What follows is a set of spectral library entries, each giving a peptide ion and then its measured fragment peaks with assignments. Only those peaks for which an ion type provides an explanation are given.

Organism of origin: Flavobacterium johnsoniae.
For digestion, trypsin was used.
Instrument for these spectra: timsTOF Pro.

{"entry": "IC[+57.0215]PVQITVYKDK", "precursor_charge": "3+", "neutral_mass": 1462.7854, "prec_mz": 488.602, "peaks": [[1350.710, 259, "y(11)"], [1333.680, 110, "y(11)-NH3"], [1190.680, 918, "y(10)"], [1093.627, 335, "y(9)"], [994.557, 565, "y(8)"], [977.533, 454, "y(8)-NH3"], [976.542, 68, "y(8)-H2O"], [866.500, 525, "y(7)"], [753.415, 999, "y(6)"], [735.401, 97, "y(6)-H2O"], [711.391, 57, "b(6)"], [652.368, 565, "y(5)"], [598.302, 302, "b(5)"], [553.300, 690, "y(4)"], [539.322, 78, "internal PVQIT"], [535.284, 63, "y(4)-H2O"], [506.263, 76, "internal VYKD"], [485.218, 192, "internal C[+57.0215]PVQ"], [470.244, 151, "b(4)"], [438.270, 138, "internal PVQI"], [390.236, 254, "y(3)"], [357.161, 106, "internal C[+57.0215]PV"], [325.186, 462, "internal PVQ"], [292.165, 106, "internal YK"], [274.122, 164, "b(2)"]]}
Estimated confidence: 99%

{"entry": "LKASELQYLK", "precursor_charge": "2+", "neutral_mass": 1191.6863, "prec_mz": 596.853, "peaks": [[1192.699, 264, "prec"], [1079.601, 828, "y(9)"], [1062.566, 265, "y(9)-NH3"], [951.527, 999, "y(8)"], [880.472, 377, "y(7)"], [551.324, 112, "y(4)"], [529.288, 106, "b(5)"], [458.226, 210, "internal SELQ"], [423.263, 147, "y(3)"], [285.229, 73, "a(3)"]]}
Estimated confidence: 99%